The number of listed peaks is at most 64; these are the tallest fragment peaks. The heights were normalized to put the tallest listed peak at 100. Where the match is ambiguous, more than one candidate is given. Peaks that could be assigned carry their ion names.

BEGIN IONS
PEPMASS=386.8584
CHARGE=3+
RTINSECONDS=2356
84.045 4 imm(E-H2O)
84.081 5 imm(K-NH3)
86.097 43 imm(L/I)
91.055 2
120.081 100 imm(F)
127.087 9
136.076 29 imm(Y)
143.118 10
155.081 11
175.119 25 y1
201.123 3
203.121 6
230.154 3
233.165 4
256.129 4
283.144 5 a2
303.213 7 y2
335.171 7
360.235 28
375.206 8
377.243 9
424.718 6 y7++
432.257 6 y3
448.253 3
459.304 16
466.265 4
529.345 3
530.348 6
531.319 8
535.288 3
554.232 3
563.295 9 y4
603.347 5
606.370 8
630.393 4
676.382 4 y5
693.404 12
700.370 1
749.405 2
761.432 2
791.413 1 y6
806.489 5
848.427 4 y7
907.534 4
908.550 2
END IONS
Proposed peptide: FYGDLMEKR, probability 99%
Mods: none
Formula: C52H79N13O15S
Calculated monoisotopic mass: 1157.5539 Da
Explained intensity: 56%
Bonds covered: 7 of 8
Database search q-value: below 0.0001
Measured neutral mass: 1157.553 Da

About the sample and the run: organism=Mus musculus. The sample: material: nuclear extract; extract: GFP-trap immunoprecipitate. Peptides were generated by digestion with trypsin. Acquisition details: instrument Q Exactive HF-X, fragmentation HCD.